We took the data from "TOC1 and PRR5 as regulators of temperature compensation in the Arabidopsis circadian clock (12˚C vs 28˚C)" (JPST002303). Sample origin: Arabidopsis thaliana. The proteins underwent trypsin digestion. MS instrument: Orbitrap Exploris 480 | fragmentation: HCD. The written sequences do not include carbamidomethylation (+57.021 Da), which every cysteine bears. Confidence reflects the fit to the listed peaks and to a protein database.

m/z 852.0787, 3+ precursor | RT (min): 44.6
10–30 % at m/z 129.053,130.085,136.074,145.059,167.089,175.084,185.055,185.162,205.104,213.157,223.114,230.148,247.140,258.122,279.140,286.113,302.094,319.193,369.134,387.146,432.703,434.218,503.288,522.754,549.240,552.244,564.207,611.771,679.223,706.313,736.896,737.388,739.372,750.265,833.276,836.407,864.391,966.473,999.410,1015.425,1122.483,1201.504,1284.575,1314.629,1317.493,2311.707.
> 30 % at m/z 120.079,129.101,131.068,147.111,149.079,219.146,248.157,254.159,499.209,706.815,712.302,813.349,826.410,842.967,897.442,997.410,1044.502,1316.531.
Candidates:
1. RPHESWASSTTGGGVFASGEQIHR (confidence 0.90)
PTMs: none | Calculated monoisotopic mass: 2553.2109 Da | Error: +1.3 ppm | Explained intensity: 25%
Identified fragments:
y9: 1044.50
y7: 826.41
F immonium: 120.08
y8: 897.44
b2: 254.16
b14(2+) M+1: 706.82
b14(2+): 706.31
y6: 739.37
y13: 1314.63
b7: 864.39
b7(2+): 432.70
y9(2+): 522.75
b11-18(2+): 611.77
a7: 836.41
b10-17: 1122.48